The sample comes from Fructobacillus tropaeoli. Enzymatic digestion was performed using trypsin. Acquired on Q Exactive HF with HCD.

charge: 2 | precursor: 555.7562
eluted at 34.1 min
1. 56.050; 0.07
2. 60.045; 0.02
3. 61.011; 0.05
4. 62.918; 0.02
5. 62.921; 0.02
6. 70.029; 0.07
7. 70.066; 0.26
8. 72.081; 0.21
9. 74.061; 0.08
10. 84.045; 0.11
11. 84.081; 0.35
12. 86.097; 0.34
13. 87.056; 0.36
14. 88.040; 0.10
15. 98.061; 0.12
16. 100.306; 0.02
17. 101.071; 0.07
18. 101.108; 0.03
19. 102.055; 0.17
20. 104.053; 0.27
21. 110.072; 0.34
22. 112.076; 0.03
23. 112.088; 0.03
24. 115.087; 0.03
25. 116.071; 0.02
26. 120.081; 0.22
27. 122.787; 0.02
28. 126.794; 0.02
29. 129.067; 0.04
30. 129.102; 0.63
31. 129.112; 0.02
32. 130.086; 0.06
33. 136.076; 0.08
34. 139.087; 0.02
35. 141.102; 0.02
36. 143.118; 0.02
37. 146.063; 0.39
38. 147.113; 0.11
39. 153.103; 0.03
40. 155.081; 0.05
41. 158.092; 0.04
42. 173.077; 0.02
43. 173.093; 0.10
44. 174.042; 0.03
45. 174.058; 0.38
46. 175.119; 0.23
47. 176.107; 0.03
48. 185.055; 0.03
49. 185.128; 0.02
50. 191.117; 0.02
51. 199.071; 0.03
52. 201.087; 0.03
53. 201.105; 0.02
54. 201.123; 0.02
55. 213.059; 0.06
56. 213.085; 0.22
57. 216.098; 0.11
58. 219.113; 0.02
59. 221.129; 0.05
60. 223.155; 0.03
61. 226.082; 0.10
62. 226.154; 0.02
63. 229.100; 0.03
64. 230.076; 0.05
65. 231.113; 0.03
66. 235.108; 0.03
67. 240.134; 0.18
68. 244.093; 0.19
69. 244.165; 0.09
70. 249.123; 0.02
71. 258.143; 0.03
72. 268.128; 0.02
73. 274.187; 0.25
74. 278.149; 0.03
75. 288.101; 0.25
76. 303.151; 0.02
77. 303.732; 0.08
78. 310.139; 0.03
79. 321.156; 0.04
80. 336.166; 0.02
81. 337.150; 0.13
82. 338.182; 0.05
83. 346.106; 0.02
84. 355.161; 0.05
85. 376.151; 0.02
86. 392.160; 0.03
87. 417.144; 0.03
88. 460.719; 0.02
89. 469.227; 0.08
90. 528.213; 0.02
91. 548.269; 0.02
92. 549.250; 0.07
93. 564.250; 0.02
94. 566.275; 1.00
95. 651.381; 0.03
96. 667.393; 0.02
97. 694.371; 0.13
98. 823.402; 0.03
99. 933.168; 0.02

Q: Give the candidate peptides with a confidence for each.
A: [+42.0106]-MNEKPMYR
Conf.: 0.99
Runners-up: none in contention

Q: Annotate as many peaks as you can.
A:
m/z 70.07: imm P
m/z 84.05: imm E-H2O
m/z 84.08: imm K-NH3
m/z 87.06: imm N
m/z 101.11: imm K
m/z 102.06: imm E
m/z 104.05: imm M
m/z 112.09: imm R-NH3
m/z 136.08: imm Y
m/z 146.06: a1+
m/z 158.09: y1-NH3+
m/z 174.06: b1+
m/z 175.12: y1+
m/z 288.10: b2+
m/z 321.16: y2-NH3+
m/z 338.18: y2+
m/z 417.14: b3+
m/z 460.72: y7-NH3++
m/z 469.23: y3+
m/z 528.21: b4-NH3+
m/z 548.27: y4-H2O+
m/z 549.25: y4-NH3+
m/z 566.28: y4+
m/z 694.37: y5+

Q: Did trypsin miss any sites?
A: No missed sites.

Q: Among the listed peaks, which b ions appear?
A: b1, b2 and b3.

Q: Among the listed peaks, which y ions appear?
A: y1, y2, y3, y4 and y5.

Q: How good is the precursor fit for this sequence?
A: Since the calculated m/z is 555.7572, the error works out to -1.7 ppm.